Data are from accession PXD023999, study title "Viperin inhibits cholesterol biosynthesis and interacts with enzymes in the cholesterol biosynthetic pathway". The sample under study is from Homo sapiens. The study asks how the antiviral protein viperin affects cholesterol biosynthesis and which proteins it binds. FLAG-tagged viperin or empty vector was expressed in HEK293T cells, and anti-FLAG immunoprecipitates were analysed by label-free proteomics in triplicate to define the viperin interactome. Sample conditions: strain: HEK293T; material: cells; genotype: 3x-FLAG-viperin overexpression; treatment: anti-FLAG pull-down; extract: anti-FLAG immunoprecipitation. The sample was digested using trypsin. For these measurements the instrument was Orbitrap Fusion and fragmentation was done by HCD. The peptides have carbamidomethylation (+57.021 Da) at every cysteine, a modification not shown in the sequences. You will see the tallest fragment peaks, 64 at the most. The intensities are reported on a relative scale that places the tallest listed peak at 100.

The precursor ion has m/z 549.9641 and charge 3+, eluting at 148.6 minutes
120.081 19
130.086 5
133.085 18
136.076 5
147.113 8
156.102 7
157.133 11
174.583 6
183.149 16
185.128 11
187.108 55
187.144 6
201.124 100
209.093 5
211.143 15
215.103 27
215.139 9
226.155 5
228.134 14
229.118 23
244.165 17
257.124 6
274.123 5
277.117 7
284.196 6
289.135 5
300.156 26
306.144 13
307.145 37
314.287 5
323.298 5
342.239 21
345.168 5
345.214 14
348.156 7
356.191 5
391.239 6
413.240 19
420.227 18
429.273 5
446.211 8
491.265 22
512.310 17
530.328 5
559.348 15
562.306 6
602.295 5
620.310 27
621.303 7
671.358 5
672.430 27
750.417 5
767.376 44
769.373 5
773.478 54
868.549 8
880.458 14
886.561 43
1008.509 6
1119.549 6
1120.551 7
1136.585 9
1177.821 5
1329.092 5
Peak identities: 201.12 is a2, 767.38 is y6, 307.15 is y2, 620.31 is y5, 300.16 is b3, 229.12 is b2, 491.27 is y4, 413.24 is b4, 120.08 is Imm-F, 420.23 is y3, 512.31 is b5, 228.13 is internal-VQ, 880.46 is y7, 157.13 is internal-IA-CO, 185.13 is internal-IA, 1136.59 is y9, 147.11 is y1, 1120.55 is y9-NH3 isotope, 348.16 is internal-FEA, 277.12 is internal-FE, 1008.51 is y8, 284.20 is internal-ALV, 257.12 is internal-QQ, 1119.55 is y9-NH3, 130.09 is y1-NH3, 602.30 is y5-H2O, 274.12 is internal-LC, 289.14 is y2-H2O, 750.42 is b7-H2O, 356.19 is internal-VQQ
Interpretation: DIALVQQLFEALCK
Reliability: 0.99
Modified residues: only the fixed ones
Monoisotopic mass: 1646.8702 Da
Mass error: +0.2 ppm
Explained intensity: 52%
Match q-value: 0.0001
Species: Homo sapiens
Measured neutral mass: 1646.870 Da
Order not shown by the fragments: D1-I2
Another precursor seems to contribute: DVLTITLTPK, charge 2, m/z 550.83; its peaks: 215.10 is b2, 244.17 is y2, 345.21 is y3, 559.35 is y5, 672.43 is y6, 773.48 is y7, 886.56 is y8